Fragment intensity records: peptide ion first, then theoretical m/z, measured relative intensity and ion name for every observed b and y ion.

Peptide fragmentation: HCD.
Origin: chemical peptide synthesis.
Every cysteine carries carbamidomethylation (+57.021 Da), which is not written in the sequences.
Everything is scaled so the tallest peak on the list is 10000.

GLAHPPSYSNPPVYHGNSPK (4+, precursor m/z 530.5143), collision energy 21
  171.113 (500) [b2+]
  330.677 (200) [b7++]
  365.858 (1500) [y10+++]
  379.209 (200) [b4+]
  403.872 (300) [y11+++]
  412.208 (400) [b8++]
  432.883 (300) [y12+++]
  455.725 (700) [b9++]
  487.237 (200) [y13+++]
  499.756 (1100) [y9++]
  502.262 (100) [y5+]
  512.746 (700) [b10++]
  548.283 (10000) [y10++]
  580.950 (600) [y16+++]
  605.304 (2100) [y11++]
  626.636 (100) [y17+++]
  639.321 (200) [y6+]
  648.820 (1801) [y12++]
  650.315 (2500) [y18+++]
  660.346 (900) [b7+]
  730.352 (300) [y13++]
  823.410 (900) [b8+]
  870.921 (600) [y16++]
  910.442 (400) [b9+]
  998.505 (200) [y9+]
  1024.485 (300) [b10+]

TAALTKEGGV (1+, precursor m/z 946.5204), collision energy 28
  244.129 (3301) [b3+]
  357.213 (2300) [b4+]
  458.261 (3501) [b5+]
  489.267 (5801) [y5+]
  586.356 (1400) [b6+]
  590.314 (4500) [y6+]
  703.398 (1801) [y7+]
  715.398 (10000) [b7+]
  772.420 (3401) [b8+]
  774.436 (1801) [y8+]
  829.441 (2900) [b9+]

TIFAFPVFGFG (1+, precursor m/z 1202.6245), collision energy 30
  215.139 (3899) [b2+]
  223.108 (2800) [y2+]
  280.129 (1000) [y3+]
  362.207 (6602) [b3+]
  427.198 (3899) [y4+]
  433.245 (6001) [b4+]
  623.319 (10000) [y6+]
  677.366 (500) [b6+]
  770.387 (1700) [y7+]
  776.434 (600) [b7+]

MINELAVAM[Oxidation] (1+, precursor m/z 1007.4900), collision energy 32
  166.053 (2817) [y1+]
  237.090 (6055) [y2+]
  245.132 (2394) [b2+]
  336.159 (1409) [y3+]
  359.175 (5352) [b3+]
  407.196 (1127) [y4+]
  488.217 (10000) [b4+]
  520.280 (423) [y5+]
  601.301 (2394) [b5+]
  672.339 (3240) [b6+]
  771.407 (704) [b7+]
  842.444 (141) [b8+]

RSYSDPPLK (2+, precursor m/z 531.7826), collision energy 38
  147.113 (900) [y1+]
  260.197 (400) [y2+]
  353.661 (300) [b6++]
  357.250 (1801) [y3+]
  407.204 (100) [b3+]
  454.302 (4600) [y4+]
  494.236 (400) [b4+]
  609.263 (10000) [b5+]
  706.315 (1200) [b6+]

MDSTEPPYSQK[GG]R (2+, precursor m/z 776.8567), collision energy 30
  175.119 (200) [y1+]
  247.075 (800) [b2+]
  334.107 (400) [b3+]
  435.154 (200) [b4+]
  446.735 (800) [y6++]
  495.262 (7700) [y7++]
  545.315 (200) [y3+]
  564.197 (300) [b5+]
  632.347 (600) [y4+]
  795.411 (300) [y5+]
  892.464 (1600) [y6+]
  989.516 (10000) [y7+]
  1118.559 (700) [y8+]
  1219.607 (200) [y9+]
  1306.639 (200) [y10+]

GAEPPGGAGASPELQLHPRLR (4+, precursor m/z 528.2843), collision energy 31
  129.066 (1899) [b2+]
  175.119 (400) [y1+]
  258.108 (700) [b3+]
  271.182 (200) [y4++]
  339.712 (300) [y5++]
  355.161 (200) [b4+]
  396.254 (400) [y6++]
  420.251 (5898) [y10+++]
  449.261 (800) [y11+++]
  460.283 (1000) [y7++]
  516.825 (3201) [y8++]
  541.357 (400) [y4+]
  566.257 (700) [b7+]
  581.346 (2300) [y9++]
  585.992 (3501) [y17+++]
  618.343 (9502) [y18+++]
  629.873 (10000) [y10++]
  637.294 (400) [b8+]
  673.389 (2700) [y11++]
  678.416 (100) [y5+]
  694.315 (700) [b9+]
  708.907 (600) [y12++]
  737.418 (1500) [y13++]
  765.353 (400) [b10+]
  772.936 (300) [y14++]
  801.447 (600) [y15++]
  829.958 (1300) [y16++]
  852.385 (100) [b11+]
  878.484 (1000) [y17++]

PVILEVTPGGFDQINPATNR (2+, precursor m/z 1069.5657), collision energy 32
  175.119 (600) [y1+]
  197.128 (6201) [b2+]
  289.162 (400) [y2+]
  310.213 (6899) [b3+]
  390.210 (500) [y3+]
  423.297 (2100) [b4+]
  461.247 (200) [y4+]
  552.339 (4900) [b5+]
  558.299 (2300) [y5+]
  651.408 (2000) [b6+]
  672.342 (1300) [y6+]
  693.842 (700) [y13++]
  744.365 (200) [y14++]
  752.455 (1100) [b7+]
  785.426 (400) [y7+]
  913.485 (2100) [y8+]
  1028.512 (400) [y9+]
  1175.580 (200) [y10+]
  1232.602 (400) [y11+]
  1289.623 (1100) [y12+]
  1386.676 (10000) [y13+]
  1487.724 (3301) [y14+]
  1586.792 (1400) [y15+]
  1715.835 (900) [y16+]
  1828.919 (500) [y17+]

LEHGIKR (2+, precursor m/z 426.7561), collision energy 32
  175.119 (2200) [y1+]
  219.111 (700) [b4++]
  243.134 (400) [b2+]
  303.214 (400) [y2+]
  305.693 (10000) [y5++]
  370.214 (1000) [y6++]
  380.193 (600) [b3+]
  416.298 (500) [y3+]
  437.214 (200) [b4+]
  473.319 (4800) [y4+]
  550.298 (100) [b5+]
  610.378 (3101) [y5+]
  739.421 (600) [y6+]

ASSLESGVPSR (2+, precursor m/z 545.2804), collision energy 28
  159.076 (900) [b2+]
  175.119 (300) [y1+]
  246.108 (1000) [b3+]
  262.151 (200) [y2+]
  359.204 (7500) [y3+]
  422.730 (300) [y8++]
  458.272 (900) [y4+]
  466.246 (300) [y9++]
  488.235 (700) [b5+]
  509.762 (200) [y10++]
  515.294 (4099) [y5+]
  575.267 (200) [b6+]
  602.326 (10000) [y6+]
  632.289 (200) [b7+]
  731.357 (9199) [b8+]
  844.452 (1600) [y8+]
  931.484 (1500) [y9+]
  1018.516 (100) [y10+]

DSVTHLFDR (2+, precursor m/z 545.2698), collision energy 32
  175.119 (4399) [y1+]
  203.066 (2600) [b2+]
  290.146 (800) [y2+]
  302.135 (1100) [b3+]
  344.182 (6001) [y5++]
  394.706 (6099) [y6++]
  403.182 (1200) [b4+]
  437.214 (4500) [y3+]
  444.240 (2500) [y7++]
  487.756 (2900) [y8++]
  540.241 (1500) [b5+]
  550.298 (8398) [y4+]
  653.325 (900) [b6+]
  687.357 (7998) [y5+]
  788.405 (10000) [y6+]
  800.394 (400) [b7+]
  887.473 (1300) [y7+]
  915.421 (700) [b8+]